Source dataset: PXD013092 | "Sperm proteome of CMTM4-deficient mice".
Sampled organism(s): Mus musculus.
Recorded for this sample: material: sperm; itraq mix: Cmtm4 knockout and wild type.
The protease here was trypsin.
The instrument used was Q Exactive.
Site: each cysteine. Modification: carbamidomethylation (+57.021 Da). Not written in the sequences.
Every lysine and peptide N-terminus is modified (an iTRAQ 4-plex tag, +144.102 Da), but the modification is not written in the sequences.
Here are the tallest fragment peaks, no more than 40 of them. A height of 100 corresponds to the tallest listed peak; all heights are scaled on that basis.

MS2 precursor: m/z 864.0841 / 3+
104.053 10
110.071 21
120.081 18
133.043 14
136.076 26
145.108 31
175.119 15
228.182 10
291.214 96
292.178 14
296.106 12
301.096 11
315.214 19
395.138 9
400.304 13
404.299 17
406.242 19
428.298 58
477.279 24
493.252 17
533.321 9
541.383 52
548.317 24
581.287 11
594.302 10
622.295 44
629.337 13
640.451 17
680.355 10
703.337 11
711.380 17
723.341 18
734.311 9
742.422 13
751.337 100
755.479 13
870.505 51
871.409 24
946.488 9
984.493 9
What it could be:
1. VAILVDDMADTCGTICYAADK	0.99
Formula: C104[13C]6H180N26[15N]2O37S3 | Monoisotopic mass: 2589.2368 Da | Share of listed intensity explained: 57% | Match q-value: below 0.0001 | Protein's organism: Mus musculus | Observed mass: 2589.230 Da
Marked peaks:
104.053 10 immonium M
110.071 21 ?
120.081 18 ?
133.043 14 immonium C(cam)
136.076 26 immonium Y
145.108 31 intact tag
175.119 15 ?
228.182 10 ?
291.214 96 y1
292.178 14 ?
296.106 12 ?
301.096 11 ?
315.214 19 b2
395.138 9 internal-CYA
400.304 13 a3
404.299 17 ?
406.242 19 y2
428.298 58 b3
477.279 24 y3
493.252 17 ?
533.321 9 ?
541.383 52 b4
548.317 24 y4
581.287 11 ?
594.302 10 ?
622.295 44 ?
629.337 13 ?
640.451 17 b5
680.355 10 ?
703.337 11 ?
711.380 17 y5
723.341 18 ?
734.311 9 ?
742.422 13 ?
751.337 100 ?
755.479 13 b6
870.505 51 b7
871.409 24 y6
946.488 9 ?
984.493 9 y7